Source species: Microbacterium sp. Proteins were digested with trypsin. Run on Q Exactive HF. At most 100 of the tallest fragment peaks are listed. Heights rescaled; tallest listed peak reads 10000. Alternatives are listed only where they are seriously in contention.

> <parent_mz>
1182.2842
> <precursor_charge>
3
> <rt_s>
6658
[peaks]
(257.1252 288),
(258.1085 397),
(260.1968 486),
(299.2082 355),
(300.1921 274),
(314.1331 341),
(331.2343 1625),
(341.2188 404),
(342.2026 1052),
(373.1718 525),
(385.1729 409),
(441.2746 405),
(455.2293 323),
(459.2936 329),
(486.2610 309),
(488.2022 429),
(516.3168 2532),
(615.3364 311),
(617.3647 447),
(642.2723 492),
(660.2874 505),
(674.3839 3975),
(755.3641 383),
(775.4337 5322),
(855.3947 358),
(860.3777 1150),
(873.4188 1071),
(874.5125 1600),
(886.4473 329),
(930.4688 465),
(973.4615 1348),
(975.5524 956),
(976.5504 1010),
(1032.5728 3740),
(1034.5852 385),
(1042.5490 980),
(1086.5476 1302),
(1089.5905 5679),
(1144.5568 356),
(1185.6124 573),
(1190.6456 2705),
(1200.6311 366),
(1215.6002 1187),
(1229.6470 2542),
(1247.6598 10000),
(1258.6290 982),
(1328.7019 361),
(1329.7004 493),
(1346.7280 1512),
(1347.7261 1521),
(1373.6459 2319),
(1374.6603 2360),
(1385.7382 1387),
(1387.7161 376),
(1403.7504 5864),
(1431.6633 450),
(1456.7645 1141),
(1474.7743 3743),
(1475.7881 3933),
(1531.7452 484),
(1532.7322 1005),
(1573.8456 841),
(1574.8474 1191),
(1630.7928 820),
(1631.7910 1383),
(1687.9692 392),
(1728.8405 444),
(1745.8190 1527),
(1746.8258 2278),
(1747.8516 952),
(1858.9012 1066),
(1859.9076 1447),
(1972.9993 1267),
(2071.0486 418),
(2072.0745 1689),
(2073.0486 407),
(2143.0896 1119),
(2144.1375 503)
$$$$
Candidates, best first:
1. ETTAQEILRDTDGTVDILVAGVGTGGTVTGTGQALK 0.99
Calculated mass: 3543.8268 Da; Precursor mass error: +1.1 ppm; Share of listed intensity explained: 84%; Cleavages seen: 26 of 35; Measured neutral mass: 3543.831 Da; Order not fixed by the main ion series: E1-E6, D10-T11, G13-T14, L35-K36
Fragment ions:
257.1252  GQA internal
258.1085  QE internal
260.1968  y2
314.1331  b3-18
331.2343  y3
341.2188  LVAG internal
342.2026  DIL internal
373.1718  DGTV internal
385.1729  b4-18
441.2746  VDIL internal
459.2936  y4
516.3168  y5
615.3364  y14-18(2+)
617.3647  y6
642.2723  b6-18
660.2874  b6
674.3839  y7
755.3641  b7-18
775.4337  y8
873.4188  b16(2+)
874.5125  y9
886.4473  b8
975.5524  y10
976.5504  y10+i
1032.5728  y11
1042.5490  b9
1089.5905  y12
1185.6124  y26-18(2+)
1190.6456  y13
1229.6470  y14-18
1247.6598  y14
1258.6290  b11
1328.7019  y15-18
1329.7004  y15-17
1346.7280  y15
1347.7261  y15+i
1373.6459  b12
1374.6603  b12+i
1385.7382  y16-18
1403.7504  y16
1456.7645  y17-18
1474.7743  y17
1475.7881  y17+i
1531.7452  b14
1573.8456  y18
1574.8474  y18+i
1630.7928  b15
1631.7910  b15+i
1745.8190  b16
1746.8258  b16+i
1858.9012  b17
1859.9076  b17+i
2071.0486  b19